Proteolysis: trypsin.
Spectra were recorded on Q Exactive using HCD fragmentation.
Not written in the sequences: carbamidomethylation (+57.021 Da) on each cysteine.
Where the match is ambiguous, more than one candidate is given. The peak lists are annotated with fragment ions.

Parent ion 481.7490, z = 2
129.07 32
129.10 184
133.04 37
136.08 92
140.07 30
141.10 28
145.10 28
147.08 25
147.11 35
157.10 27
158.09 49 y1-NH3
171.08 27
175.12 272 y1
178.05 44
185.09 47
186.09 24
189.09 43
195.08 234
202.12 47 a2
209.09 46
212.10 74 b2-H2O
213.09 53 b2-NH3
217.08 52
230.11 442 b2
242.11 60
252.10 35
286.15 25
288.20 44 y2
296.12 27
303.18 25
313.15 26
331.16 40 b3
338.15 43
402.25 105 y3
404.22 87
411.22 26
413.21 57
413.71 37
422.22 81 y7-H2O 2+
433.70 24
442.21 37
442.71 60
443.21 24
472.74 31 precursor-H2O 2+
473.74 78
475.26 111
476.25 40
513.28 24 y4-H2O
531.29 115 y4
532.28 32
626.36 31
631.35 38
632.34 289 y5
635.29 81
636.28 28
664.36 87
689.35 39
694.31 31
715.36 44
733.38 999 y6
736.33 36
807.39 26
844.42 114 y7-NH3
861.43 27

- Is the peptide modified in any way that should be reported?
  No modifications to list.

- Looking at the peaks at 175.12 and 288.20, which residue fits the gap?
  The spacing of 113.08 matches leucine or isoleucine (L/I), whose residue mass is 113.08.

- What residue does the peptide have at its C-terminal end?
  Arginine, i.e. R.

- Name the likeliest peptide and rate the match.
  1) TQTTENLR (prob. 0.99)

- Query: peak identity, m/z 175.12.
  The m/z 175.12 peak is y1, meaning the last residue (R), charge 1+.